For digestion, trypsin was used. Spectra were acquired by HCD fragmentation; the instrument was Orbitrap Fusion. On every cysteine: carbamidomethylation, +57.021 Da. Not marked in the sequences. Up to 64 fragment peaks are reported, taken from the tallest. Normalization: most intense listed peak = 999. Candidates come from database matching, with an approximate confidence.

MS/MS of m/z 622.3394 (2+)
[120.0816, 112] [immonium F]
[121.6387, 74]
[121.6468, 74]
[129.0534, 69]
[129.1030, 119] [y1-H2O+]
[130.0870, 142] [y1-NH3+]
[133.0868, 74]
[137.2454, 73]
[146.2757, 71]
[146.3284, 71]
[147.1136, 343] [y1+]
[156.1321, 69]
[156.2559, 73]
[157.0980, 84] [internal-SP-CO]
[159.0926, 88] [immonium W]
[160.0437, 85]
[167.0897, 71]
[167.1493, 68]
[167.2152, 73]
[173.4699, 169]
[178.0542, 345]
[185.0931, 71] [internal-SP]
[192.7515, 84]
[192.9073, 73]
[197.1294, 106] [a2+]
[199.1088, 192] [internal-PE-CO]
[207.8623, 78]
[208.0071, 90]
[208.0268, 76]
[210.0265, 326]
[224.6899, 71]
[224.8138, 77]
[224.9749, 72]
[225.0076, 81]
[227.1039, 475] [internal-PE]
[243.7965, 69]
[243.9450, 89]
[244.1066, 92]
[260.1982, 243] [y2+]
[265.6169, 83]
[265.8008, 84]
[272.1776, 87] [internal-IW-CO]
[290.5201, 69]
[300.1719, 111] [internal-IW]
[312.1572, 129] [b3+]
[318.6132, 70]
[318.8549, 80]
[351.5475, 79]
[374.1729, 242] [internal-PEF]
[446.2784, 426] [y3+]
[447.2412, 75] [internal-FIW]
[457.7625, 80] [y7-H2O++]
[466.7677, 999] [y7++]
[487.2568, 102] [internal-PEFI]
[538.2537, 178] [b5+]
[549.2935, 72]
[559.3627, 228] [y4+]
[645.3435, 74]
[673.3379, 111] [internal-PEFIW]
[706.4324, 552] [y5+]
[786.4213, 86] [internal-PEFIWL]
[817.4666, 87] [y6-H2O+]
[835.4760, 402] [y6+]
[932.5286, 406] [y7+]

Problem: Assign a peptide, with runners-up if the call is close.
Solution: (-17.03)-QLSPEFIWLK
Confidence: firm